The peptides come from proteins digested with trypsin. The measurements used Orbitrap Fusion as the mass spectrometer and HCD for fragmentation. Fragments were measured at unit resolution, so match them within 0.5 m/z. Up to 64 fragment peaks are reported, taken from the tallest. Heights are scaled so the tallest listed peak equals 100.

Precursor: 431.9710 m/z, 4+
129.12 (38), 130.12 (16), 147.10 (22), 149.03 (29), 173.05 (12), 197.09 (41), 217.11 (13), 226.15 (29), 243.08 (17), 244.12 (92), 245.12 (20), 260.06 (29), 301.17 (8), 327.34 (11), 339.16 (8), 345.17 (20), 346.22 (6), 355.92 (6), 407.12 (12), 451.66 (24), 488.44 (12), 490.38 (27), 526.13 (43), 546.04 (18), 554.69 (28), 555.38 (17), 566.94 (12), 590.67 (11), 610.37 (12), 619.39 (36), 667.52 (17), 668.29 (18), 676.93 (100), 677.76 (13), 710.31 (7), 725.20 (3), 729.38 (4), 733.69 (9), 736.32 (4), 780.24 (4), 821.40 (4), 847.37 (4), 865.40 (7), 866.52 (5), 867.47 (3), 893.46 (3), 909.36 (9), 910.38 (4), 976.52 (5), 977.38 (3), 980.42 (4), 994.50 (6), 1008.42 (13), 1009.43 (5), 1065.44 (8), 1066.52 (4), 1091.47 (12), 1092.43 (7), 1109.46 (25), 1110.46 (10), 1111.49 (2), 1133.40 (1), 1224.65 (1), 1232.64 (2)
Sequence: MQLN(+0.98)EELRHEVTPK
Certainty: 0.90
Elemental formula: C73H121N21O25S | Matched intensity: 56% | Measured neutral mass: 1723.855 Da
Peak identities:
129.12 38 y1-H2O
130.12 16 ?
147.10 22 y1
149.03 29 ?
173.05 12 y3++
197.09 41 ?
217.11 13 ?
226.15 29 y2-H2O
243.08 17 b2-NH3
244.12 92 y2
245.12 20 ?
260.06 29 b2
301.17 8 ?
327.34 11 y8+++ or y3-H2O
339.16 8 ?
345.17 20 y3
346.22 6 ?
355.92 6 ?
407.12 12 ?
451.66 24 y11+++
488.44 12 ?
490.38 27 y8++
526.13 43 y13-H2O+++
546.04 18 ?
554.69 28 y9++
555.38 17 ?
566.94 12 ?
590.67 11 ?
610.37 12 y10-H2O++
619.39 36 y10++
667.52 17 ?
668.29 18 ?
676.93 100 y11++
677.76 13 ?
710.31 7 y6
725.20 3 ?
729.38 4 b6-NH3
733.69 9 y12++
736.32 4 ?
780.24 4 ?
821.40 4 ?
847.37 4 ?
865.40 7 ?
866.52 5 ?
867.47 3 ?
893.46 3 ?
909.36 9 ?
910.38 4 ?
976.52 5 ?
977.38 3 ?
980.42 4 ?
994.50 6 ?
1008.42 13 ?
1009.43 5 ?
1065.44 8 ?
1066.52 4 ?
1091.47 12 ?
1092.43 7 ?
1109.46 25 ?
1110.46 10 ?
1111.49 2 ?
1133.40 1 ?
1224.65 1 ?
1232.64 2 ?